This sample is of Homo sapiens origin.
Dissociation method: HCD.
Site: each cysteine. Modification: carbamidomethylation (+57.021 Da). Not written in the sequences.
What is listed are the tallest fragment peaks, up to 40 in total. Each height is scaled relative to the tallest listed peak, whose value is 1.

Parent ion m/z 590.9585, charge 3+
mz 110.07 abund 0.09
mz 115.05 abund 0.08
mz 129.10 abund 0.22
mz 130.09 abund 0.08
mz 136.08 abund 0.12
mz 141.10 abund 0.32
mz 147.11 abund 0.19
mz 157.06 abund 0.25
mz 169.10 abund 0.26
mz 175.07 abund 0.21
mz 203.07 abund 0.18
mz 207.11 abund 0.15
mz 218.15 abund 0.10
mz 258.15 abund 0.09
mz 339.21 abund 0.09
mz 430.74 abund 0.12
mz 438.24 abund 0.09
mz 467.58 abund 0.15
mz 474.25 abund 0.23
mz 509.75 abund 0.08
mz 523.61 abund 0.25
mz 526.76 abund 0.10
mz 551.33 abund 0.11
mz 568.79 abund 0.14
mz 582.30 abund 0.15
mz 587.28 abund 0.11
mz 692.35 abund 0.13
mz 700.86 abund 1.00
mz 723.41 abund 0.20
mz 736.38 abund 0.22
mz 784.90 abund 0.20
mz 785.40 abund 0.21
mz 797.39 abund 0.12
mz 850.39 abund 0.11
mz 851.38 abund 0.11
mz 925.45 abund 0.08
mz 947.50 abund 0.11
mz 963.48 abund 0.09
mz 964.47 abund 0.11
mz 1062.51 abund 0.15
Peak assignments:
- 110.07: immonium H
- 129.10: y1-H2O
- 130.09: y1-NH3
- 136.08: immonium Y
- 141.10: int PA-CO
- 147.11: y1
- 169.10: int PA
- 175.07: a2
- 203.07: b2
- 258.15: y2-NH3
- 339.21: int PLQ
- 438.24: y3
- 523.61: y13+++
- 551.33: y4
- 587.28: y9-NH3++
- 692.35: y11-NH3++
- 700.86: y11++
- 736.38: y12++
- 784.90: y13++
- 785.40: y13++ M+1
- 797.39: y6
- 925.45: y7
- 1062.51: y8
Peptide candidates:
#1 SDPAPLQHQMDIYQK, very high
Mods: none
Elemental formula: C77H119N21O25S
Mass error: +7.3 ppm
Explained intensity: 67%
Protein match: Transketolase (TKT, P29401)
Taxon: Homo sapiens
Residues the ladder does not order: S1-D2, P5-Q7, M10-D11, Y13-Q14